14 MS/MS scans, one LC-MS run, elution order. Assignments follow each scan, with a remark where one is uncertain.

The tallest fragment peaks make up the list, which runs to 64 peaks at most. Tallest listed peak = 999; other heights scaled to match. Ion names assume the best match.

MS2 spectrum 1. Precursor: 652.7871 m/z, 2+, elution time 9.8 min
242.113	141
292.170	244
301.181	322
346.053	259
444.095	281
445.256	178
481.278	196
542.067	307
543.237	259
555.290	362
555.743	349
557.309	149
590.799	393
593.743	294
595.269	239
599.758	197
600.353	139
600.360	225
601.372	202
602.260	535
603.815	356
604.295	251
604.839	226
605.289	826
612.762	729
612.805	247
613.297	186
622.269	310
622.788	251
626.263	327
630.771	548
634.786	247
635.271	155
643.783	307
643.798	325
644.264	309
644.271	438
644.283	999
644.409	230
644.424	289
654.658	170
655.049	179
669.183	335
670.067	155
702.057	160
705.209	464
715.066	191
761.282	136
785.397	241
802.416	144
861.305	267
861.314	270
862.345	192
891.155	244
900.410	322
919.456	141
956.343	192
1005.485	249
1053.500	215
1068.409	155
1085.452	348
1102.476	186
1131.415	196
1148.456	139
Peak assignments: y5 (600.360), y7 (802.416), y9 (1102.476), y10^2 (602.260), b6 (705.209), b7 (861.314), y5-NH3^2 (292.170), y7-NH3 (785.397), y9-NH3 (1085.452), y10-NH3^2 (593.743), b3-H2O (242.113), precursor-H2O^2 (643.783), precursor-NH3^2 (644.271)
Interpretation: TTGY(+79.97)SDRPTAR [98%]
Modified residues: phosphorylation on Y4
Calculated monoisotopic mass: 1303.5558 Da
Protein match: ADP-ribosylation factor GTPase-activating protein 3 (ARFGAP3, Q9NP61)
Position in protein: 393-403

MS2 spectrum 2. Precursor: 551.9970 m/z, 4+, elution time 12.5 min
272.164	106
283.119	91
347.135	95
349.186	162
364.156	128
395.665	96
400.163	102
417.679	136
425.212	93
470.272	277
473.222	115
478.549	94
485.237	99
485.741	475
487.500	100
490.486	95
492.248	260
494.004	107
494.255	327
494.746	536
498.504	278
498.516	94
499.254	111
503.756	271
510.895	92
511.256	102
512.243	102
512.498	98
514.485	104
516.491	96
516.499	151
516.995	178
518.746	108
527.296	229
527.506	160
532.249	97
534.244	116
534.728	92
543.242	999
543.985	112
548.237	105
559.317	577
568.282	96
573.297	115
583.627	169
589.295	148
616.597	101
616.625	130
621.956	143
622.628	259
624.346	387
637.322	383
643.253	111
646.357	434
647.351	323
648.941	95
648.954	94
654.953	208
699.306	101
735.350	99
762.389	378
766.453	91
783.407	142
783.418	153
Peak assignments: y3 (349.186), y5 (559.317), y6 (646.357), y7 (783.407), y12^2 (637.322), y12^3 (425.212), b11^2 (643.253), b7-H3PO4^2 (417.679), precursor-H3PO4^4 (527.506)
Interpretation: DKPRS(+79.97)TS(+79.97)PAGQHHSPISSR [65%]; alternatively DKPRST(+79.97)S(+79.97)PAGQHHSPISSR [20%]; alternatively DKPRS(+79.97)T(+79.97)SPAGQHHSPISSR [5%]
Too few site-determining ions to place the modification firmly.
Protein match: Zinc finger CCCH domain-containing protein 13 (ZC3H13, Q5T200)
Position in protein: 312-330

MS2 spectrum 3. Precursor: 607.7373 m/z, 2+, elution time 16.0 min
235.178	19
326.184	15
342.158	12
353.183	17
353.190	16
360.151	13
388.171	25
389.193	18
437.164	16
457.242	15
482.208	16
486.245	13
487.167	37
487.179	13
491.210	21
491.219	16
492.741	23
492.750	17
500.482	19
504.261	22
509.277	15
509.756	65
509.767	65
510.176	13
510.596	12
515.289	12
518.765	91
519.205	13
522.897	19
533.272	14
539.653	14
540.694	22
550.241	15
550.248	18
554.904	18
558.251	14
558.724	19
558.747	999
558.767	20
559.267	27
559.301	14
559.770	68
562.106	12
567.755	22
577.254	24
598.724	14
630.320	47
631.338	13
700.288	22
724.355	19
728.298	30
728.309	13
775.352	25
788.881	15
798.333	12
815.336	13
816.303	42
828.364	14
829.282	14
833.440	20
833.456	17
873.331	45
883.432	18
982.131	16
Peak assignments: y6 (728.298), b3 (487.167), y5-H3PO4 (533.272), y6-H3PO4 (630.320), b3-H3PO4 (389.193), b4-H3PO4 (486.245), b6-H3PO4 (816.303), b7-H3PO4 (873.331), b7-H3PO4^2 (437.164), precursor-H3PO4^2 (558.747), precursor-H2O^2 (598.724)
Interpretation: YRS(+79.97)PYS(+79.97)GPK [90%]; alternatively Y(+79.97)RSPYS(+79.97)GPK [5%]
Too few site-determining ions to place the modification firmly.
Modified residues: phosphorylation on S3 and phosphorylation on S6
Calculated monoisotopic mass: 1213.4570 Da
Protein match: RNA-binding protein 39 (RBM39, Q14498)
Position in protein: 95-103

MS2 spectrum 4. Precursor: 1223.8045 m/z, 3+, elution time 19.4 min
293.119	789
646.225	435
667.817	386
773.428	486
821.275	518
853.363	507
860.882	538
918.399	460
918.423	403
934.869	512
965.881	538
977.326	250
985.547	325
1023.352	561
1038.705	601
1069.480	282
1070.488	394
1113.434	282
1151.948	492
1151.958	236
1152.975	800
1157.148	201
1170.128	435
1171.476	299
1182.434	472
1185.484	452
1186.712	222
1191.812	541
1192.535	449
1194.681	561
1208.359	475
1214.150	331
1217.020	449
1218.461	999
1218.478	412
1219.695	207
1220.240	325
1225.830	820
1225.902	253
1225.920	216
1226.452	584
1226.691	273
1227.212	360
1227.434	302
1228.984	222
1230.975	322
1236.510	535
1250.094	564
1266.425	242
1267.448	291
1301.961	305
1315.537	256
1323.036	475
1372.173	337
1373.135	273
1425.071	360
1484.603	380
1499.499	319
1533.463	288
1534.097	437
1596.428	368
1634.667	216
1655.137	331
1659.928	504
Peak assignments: y7 (773.428), y13^2 (667.817), y16^2 (860.882), y17^2 (918.399), y26^2 (1425.071), b7 (821.275), b13 (1533.463), y24-H2O^2 (1323.036)
Interpretation: NSC(+57.02)QDSEADEETS(+79.97)PGFDEQEDGSSSQTANKPSR [45%]; alternatively NSC(+57.02)QDSEADEET(+79.97)SPGFDEQEDGSSSQTANKPSR [5%]; alternatively another sequence or form [50%]
Too few site-determining ions to place the modification firmly.

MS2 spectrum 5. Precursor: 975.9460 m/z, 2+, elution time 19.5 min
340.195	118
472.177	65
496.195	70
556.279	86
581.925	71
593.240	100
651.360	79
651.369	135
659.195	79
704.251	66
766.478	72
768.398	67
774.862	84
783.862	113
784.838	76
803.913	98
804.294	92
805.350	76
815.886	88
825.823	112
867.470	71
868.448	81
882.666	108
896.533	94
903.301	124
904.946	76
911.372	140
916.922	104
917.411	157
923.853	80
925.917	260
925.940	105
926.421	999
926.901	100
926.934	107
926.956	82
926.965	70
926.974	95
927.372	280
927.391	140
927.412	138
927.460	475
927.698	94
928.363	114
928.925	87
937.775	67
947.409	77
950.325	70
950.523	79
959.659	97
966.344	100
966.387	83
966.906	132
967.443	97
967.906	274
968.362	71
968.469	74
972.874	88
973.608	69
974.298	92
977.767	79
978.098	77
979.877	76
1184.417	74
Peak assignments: y4 (496.195), y5 (593.240), b8 (768.398), precursor-H3PO4^2 (926.956), precursor-NH3^2 (967.443)
Interpretation: AGLGSPERPPKTS(+79.97)PGS(+79.97)PR [45%]; alternatively AGLGSPERPPKT(+79.97)SPGS(+79.97)PR [10%]; alternatively another sequence or form [45%]
Too few site-determining ions to place the modification firmly.

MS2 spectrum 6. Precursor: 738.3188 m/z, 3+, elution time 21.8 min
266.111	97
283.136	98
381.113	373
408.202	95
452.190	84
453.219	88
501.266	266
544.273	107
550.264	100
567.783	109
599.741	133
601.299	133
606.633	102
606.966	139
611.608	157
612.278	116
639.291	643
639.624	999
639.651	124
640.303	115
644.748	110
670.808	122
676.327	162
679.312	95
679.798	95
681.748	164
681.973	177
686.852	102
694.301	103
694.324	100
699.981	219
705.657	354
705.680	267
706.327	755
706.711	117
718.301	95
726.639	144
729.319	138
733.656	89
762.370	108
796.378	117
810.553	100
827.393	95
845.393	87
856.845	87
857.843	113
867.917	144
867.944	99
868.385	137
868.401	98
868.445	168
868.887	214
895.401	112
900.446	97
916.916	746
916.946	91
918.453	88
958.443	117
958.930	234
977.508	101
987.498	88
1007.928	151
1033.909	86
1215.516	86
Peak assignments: y4 (501.266), y7 (845.393), y16^2 (868.385), y17^2 (916.916), y17^3 (611.608), b3 (381.113), b16^2 (856.845), b19^2 (1033.909), y10-H3PO4^2 (550.264), y17-H3PO4^2 (867.917), y18-H3PO4^2 (958.443), b3-H3PO4 (283.136), b10-H3PO4 (918.453), b14-H3PO4^2 (679.312), precursor-H3PO4^3 (705.657), y16^2 isotope (868.887)
Interpretation: AQT(+79.97)PPGPSLSGS(+79.97)KSPC(+57.02)PQEK [45%]; alternatively AQT(+79.97)PPGPSLSGSKS(+79.97)PC(+57.02)PQEK [30%]; alternatively AQT(+79.97)PPGPSLS(+79.97)GSKSPC(+57.02)PQEK [5%]; alternatively AQT(+79.97)PPGPS(+79.97)LSGSKSPC(+57.02)PQEK [5%]
Too few site-determining ions to place the modification firmly.
Protein match: Serine/arginine repetitive matrix protein 2 (SRRM2, Q9UQ35)
Position in protein: 1001-1020

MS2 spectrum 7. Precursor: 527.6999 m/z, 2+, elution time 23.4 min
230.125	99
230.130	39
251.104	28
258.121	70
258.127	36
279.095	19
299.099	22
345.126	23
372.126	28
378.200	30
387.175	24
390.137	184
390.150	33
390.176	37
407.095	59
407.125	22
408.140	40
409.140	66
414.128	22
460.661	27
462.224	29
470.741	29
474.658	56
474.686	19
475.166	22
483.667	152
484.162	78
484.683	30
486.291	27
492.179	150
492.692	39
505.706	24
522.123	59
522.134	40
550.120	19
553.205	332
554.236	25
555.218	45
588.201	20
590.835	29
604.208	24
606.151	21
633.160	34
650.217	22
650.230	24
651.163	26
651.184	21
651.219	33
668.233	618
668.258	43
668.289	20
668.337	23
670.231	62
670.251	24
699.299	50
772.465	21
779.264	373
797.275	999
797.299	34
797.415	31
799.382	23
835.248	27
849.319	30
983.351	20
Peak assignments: y2 (390.137), y3 (553.205), y4 (668.233), y5 (797.275), y6 (983.351), y6^2 (492.179), b2 (258.127), y4-H2O (650.217), y5-H2O (779.264), y6-NH3^2 (483.667), a2 (230.130), internal-DY-CO (251.104), internal-DY (279.095), internal-EDY (408.140), internal-DYY(+79.97) (522.123)
Interpretation: AWEDYY(+79.97)K [95%]
Modified residues: phosphorylation on Y6
Calculated monoisotopic mass: 1053.3845 Da
Protein match: Far upstream element-binding protein 3 (FUBP3, Q96I24)
Position in protein: 519-525

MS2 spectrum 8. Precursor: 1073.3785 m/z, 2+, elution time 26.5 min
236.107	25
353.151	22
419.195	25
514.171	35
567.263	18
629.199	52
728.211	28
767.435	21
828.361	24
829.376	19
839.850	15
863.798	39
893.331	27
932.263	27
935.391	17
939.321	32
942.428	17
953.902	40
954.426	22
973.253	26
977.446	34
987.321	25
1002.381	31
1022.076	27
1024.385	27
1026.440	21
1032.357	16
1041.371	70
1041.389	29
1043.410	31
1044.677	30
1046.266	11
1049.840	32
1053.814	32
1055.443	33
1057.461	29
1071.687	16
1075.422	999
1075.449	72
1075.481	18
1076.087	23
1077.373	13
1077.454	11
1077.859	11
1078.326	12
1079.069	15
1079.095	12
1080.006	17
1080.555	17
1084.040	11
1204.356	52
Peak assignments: y5 (567.263), y7 (828.361), y8 (942.428), b5 (514.171), b6 (629.199), b11 (1204.356), y4-NH3 (419.195), y9-H2O (1055.443), y16-NH3^2 (939.321), precursor-H3PO4^2 (1024.385), precursor-CH4SO^2 (1041.389)
Interpretation: GGHM(+15.99)DDGGY(+79.97)SMNFNMSSSR [80%]; alternatively GGHM(+15.99)DDGGYS(+79.97)MNFNMSSSR [10%]
Too few site-determining ions to place the modification firmly.

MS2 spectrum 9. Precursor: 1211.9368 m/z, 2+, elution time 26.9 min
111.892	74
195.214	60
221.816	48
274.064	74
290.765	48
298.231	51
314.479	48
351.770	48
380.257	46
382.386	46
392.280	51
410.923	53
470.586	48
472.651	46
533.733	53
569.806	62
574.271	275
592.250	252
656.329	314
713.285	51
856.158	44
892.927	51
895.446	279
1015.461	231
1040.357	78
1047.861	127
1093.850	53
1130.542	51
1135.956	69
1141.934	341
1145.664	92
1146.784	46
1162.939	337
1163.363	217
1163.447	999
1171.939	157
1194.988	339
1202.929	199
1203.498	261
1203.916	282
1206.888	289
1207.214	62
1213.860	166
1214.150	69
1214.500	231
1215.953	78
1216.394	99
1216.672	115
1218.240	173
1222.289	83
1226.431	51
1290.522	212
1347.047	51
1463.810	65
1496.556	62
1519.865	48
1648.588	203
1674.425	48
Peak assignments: y4 (592.250), precursor-H3PO4^2 (1162.939), precursor-H2O^2 (1202.929)
Interpretation: YY(+79.97)MSDDISRDSDGMDEQC(+57.02)R [30%]; alternatively YYMS(+79.97)DDISRDSDGMDEQC(+57.02)R [10%]; alternatively YYMSDDISRDS(+79.97)DGMDEQC(+57.02)R [10%]; alternatively another sequence or form [50%]
Too few site-determining ions to place the modification firmly.

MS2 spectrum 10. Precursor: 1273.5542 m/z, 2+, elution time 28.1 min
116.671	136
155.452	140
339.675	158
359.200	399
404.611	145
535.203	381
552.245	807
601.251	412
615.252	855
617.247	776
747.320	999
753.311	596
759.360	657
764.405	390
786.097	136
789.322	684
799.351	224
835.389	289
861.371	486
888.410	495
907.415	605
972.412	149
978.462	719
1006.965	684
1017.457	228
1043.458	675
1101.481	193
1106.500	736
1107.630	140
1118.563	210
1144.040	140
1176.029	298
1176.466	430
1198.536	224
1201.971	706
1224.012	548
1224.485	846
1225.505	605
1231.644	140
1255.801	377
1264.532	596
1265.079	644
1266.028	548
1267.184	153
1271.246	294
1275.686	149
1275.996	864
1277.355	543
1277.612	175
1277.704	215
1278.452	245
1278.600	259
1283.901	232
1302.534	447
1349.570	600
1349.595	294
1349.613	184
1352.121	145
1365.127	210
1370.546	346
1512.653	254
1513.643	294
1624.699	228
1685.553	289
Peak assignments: y3 (359.200), y7 (972.412), y8 (1101.481), y9 (1198.536), y11 (1370.546), y13 (1512.653), y18^2 (1006.965), b8 (835.389), b6-H2O (615.252), b9-H2O (888.410), b10-NH3 (1017.457), precursor-H2O^2 (1264.532), y13 isotope (1513.643)
Interpretation: ESETSVTTAQAAGDPEY(+79.97)LEQPSR [90%]
Modified residues: phosphorylation on Y17
Calculated monoisotopic mass: 2545.0857 Da
Protein match: Ubiquitin carboxyl-terminal hydrolase 25 (USP25, Q9UHP3)
Position in protein: 724-746

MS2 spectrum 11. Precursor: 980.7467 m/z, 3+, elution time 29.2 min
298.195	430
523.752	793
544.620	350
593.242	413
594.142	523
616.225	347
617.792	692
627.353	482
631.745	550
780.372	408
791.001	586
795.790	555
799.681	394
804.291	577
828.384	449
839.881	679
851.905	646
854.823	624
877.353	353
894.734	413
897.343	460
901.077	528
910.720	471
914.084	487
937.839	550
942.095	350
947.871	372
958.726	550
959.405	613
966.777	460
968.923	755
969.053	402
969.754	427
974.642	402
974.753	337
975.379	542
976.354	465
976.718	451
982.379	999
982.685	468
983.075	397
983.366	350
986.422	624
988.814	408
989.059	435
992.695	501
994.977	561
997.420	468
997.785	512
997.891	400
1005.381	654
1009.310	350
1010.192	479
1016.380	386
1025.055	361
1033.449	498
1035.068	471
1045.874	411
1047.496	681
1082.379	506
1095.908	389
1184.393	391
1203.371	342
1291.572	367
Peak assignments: y9^2 (523.752), y11^2 (617.792), y15^2 (839.881), b8 (1005.381), b10^2 (631.745), b13^2 (804.291), b15^2 (897.343), b16^2 (947.871), b5-H3PO4 (593.242), b13-NH3^2 (795.790), precursor-H2O^3 (974.753)
Interpretation: RIS(+79.97)S(+79.97)SSVQPC(+57.02)SEEVSTPQDSLAQC(+57.02)K [20%]; alternatively RISS(+79.97)S(+79.97)SVQPC(+57.02)SEEVSTPQDSLAQC(+57.02)K [15%]; alternatively RIS(+79.97)SS(+79.97)SVQPC(+57.02)SEEVSTPQDSLAQC(+57.02)K [15%]; alternatively RISSS(+79.97)S(+79.97)VQPC(+57.02)SEEVSTPQDSLAQC(+57.02)K [15%]; alternatively another sequence or form [35%]
Too few site-determining ions to place the modification firmly.

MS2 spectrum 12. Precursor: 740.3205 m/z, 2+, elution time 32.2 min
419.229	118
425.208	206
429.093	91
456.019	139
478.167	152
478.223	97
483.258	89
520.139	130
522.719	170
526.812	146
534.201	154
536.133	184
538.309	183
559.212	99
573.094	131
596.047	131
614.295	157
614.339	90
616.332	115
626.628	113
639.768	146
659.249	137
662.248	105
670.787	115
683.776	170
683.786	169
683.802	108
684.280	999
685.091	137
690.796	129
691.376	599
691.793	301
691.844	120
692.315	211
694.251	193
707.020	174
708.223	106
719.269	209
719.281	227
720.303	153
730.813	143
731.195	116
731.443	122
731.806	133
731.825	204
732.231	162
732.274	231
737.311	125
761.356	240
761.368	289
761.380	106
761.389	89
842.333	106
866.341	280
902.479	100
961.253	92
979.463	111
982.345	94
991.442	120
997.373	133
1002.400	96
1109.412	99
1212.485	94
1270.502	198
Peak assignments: y4 (419.229), y5 (662.248), y6 (719.281), y7 (866.341), y8 (997.373), y10 (1212.485), y12^2 (683.776), b5 (483.258), b6 (614.295), b7 (761.368), precursor-NH3^2 (731.806)
Interpretation: LPGSQMFGY(+79.97)GQSK [99%]
Modified residues: phosphorylation on Y9
Calculated monoisotopic mass: 1478.6265 Da
Protein match: RNA-binding protein 6 (RBM6, P78332)
Position in protein: 413-425

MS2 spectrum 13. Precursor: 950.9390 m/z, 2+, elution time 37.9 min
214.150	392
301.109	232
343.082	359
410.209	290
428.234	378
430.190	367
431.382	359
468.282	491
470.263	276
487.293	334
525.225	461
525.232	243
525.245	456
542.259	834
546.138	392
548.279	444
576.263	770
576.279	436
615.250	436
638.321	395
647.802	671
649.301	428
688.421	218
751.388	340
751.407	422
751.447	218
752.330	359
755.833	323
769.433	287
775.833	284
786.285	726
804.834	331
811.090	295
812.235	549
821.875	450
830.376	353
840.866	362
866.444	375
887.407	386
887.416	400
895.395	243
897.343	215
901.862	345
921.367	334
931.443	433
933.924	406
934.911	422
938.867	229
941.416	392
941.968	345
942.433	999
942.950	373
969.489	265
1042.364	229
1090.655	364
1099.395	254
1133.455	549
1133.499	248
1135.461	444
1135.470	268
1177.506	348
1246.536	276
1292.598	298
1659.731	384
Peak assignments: y5 (576.263), y9 (1133.455), y10 (1246.536), y14 (1659.731), y14^2 (830.376), b5 (542.259), y4-NH3 (430.190), b4-NH3 (410.209), b5-NH3 (525.232), b6-NH3 (638.321), b7-NH3 (751.407), precursor-NH3^2 (942.433), internal-QDLL (470.263)
Interpretation: QLGQDLLNSY(+79.97)IENEGK [90%]
Modified residues: phosphorylation on Y10
Calculated monoisotopic mass: 1899.8615 Da
Protein match: Heat shock 70 kDa protein 4L (HSPA4L, O95757)
Position in protein: 591-606

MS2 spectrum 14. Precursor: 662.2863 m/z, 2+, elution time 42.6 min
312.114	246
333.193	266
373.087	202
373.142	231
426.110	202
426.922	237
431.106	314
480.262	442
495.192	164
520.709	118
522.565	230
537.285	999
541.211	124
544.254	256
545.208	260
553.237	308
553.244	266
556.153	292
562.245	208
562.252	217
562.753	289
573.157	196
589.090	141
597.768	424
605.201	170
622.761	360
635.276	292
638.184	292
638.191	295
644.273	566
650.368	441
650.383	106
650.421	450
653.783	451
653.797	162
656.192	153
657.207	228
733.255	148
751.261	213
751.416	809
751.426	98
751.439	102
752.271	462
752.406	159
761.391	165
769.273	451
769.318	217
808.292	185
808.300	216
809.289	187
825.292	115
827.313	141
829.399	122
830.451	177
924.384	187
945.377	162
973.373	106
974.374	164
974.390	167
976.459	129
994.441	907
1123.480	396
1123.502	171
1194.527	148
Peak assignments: y2 (333.193), y3 (480.262), y4 (537.285), y5 (650.368), y6 (751.416), y7 (994.441), y8 (1123.480), y8^2 (562.245), y9 (1194.527), y9^2 (597.768), b4 (573.157), y8-H2O^2 (553.244), b3-H2O (312.114), b5-H2O (656.192), b6-H2O (769.273), b8-H2O (973.373), precursor-NH3^2 (653.783)
Interpretation: EAEY(+79.97)TLGFWK [99%]
Modified residues: phosphorylation on Y4
Calculated monoisotopic mass: 1322.5584 Da
Protein match: Alsin (ALS2, Q96Q42)
Position in protein: 888-897

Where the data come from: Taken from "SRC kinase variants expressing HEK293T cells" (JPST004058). The sample derives from Homo sapiens. Experimental condition: strain: HEK293T; material: cell lysate; extract: TiO2 phosphopeptide enrichment. Protease: trypsin.